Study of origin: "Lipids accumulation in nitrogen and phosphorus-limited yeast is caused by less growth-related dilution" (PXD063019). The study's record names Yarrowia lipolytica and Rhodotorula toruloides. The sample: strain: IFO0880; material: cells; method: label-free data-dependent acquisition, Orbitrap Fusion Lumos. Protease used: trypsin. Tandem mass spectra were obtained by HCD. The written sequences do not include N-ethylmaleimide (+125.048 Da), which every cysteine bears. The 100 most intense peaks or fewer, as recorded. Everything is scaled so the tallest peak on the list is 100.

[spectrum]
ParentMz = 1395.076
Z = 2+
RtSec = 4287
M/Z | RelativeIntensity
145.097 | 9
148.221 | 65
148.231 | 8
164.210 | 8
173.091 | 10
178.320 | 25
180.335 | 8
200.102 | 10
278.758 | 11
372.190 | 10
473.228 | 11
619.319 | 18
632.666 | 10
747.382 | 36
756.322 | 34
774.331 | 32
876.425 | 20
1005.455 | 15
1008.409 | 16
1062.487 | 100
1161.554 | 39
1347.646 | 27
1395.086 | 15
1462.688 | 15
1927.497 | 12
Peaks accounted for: {"619.319": "y5", "747.382": "y7 +GA", "876.425": "y8 +E", "1005.455": "y9 +E", "1062.487": "y10 +G", "1161.554": "y11 +V", "1347.646": "y12 +W", "1462.688": "y13 +D", "1008.409": "y16++ +PCC", "173.091": "b2 +TA", "372.190": "b4 +AQ", "473.228": "b5 +T", "774.331": "b8 +DGE", "756.322": "b8-H2O", "145.097": "a2", "1395.086": "precursor++", "200.102": "internal-AQ"}
Potential peptides: {"TAAQTDGEPCCDWVGEEGAGH(+15.99)YVK": "medium, 70%"}
Observed mass: 2788.137 Da